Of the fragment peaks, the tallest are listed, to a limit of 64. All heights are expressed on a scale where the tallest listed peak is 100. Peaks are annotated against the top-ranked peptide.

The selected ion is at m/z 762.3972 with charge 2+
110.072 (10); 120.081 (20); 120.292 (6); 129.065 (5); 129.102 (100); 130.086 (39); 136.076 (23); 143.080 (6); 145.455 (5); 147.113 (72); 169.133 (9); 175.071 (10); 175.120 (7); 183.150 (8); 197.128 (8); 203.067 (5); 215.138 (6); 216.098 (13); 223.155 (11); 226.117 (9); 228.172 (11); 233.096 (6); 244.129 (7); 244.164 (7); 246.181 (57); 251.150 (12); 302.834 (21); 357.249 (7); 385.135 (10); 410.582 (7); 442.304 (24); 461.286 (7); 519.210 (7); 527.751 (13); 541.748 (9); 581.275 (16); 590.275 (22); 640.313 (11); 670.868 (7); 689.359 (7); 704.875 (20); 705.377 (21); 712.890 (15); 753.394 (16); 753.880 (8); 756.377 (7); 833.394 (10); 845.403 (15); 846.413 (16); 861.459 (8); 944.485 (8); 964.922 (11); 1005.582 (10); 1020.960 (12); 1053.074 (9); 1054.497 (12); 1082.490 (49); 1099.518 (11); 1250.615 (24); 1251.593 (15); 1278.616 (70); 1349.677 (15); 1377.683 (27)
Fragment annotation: 147.113 = y1 | 246.181 = y2 | 442.304 = y4 | 1005.582 = y8 | 704.875 = y12^2+ | 203.067 = b2 | 519.210 = b5 | 1082.490 = b9 | 541.748 = b9^2+ | 590.275 = b10^2+ | 1278.616 = b11 | 1377.683 = b12 | 129.102 = y1-18 | 130.086 = y1-17 | 228.172 = y2-18 | 581.275 = b10-18^2+ | 175.071 = a2 | 1054.497 = a9 | 1250.615 = a11 | 1349.677 = a12 | 753.394 = precursor-18^2+ | 753.880 = precursor-17^2+ | 169.133 = PV-28 internal | 197.128 = PV internal | 216.098 = SQ internal | 120.081 = imm. F | 136.076 = imm. Y | 705.377 = y12^2+ isotope
Peptide: DSSQTPRFYPVVK, probability 0.99
Chemical formula: C69H106N18O21
Calculated mass: 1522.7780 Da
Mass error: +1.2 ppm
Bonds covered: 7 of 12
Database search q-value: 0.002

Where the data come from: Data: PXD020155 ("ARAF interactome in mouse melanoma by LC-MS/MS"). The sample is from Mus musculus. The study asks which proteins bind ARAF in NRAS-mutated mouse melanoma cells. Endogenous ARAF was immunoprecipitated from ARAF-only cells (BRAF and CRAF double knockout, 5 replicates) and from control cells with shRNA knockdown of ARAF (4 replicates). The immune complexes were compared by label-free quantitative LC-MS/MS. Recorded for this sample: strain: NRAS-mutated mouse melanoma cells; material: cultured melanoma cells; medium: HAM F-12 with 10% fetal bovine serum; extract: anti-ARAF immunoprecipitation, on-bead tryptic digest. enzyme=trypsin. MS/MS on Q Exactive HF-X, fragmentation by HCD.